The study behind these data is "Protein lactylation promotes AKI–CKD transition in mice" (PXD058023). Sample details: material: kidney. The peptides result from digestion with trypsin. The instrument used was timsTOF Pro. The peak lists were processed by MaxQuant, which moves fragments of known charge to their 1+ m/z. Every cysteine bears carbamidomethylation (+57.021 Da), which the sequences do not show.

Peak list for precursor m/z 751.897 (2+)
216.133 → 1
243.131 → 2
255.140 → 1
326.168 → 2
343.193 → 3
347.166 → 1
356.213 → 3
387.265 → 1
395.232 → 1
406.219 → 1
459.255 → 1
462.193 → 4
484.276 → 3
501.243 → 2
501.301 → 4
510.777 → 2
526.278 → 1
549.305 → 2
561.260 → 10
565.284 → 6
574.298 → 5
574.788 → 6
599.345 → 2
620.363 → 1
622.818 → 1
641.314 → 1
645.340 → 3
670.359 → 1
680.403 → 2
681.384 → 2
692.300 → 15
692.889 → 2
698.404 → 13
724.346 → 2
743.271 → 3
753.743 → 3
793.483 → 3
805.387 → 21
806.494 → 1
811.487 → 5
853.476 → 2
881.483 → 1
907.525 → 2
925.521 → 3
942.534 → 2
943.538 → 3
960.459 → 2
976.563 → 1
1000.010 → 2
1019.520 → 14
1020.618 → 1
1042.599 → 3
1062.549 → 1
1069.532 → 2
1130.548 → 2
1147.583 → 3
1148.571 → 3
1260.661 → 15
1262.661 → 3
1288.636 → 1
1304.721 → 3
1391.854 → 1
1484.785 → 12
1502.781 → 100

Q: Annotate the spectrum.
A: 347.166: y3 +GDR, 462.193: y4 +D, 561.260: y5 +V, 692.300: y6 +M, 805.387: y7 +L, 1019.520: y8 +K[hydroxyisobutyryl], 1147.583: y9 +Q, 574.298: y9^2, 1260.661: y10 +I, 243.131: b2 +EI, 356.213: b3 +I, 484.276: b4 +Q, 698.404: b5 +K[hydroxyisobutyryl], 811.487: b6 +L, 942.534: b7 +M, 1130.548: y9-17, 565.284: y9-18^2, 680.403: b5-18, 681.384: b5-17, 793.483: b6-18, 925.521: b7-17, 1502.781: precursor

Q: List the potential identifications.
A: EIIQK[hydroxyisobutyryl]LMVDGDR [very likely, 90%]

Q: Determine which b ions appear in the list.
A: b2, b3, b4, b5, b6 and b7.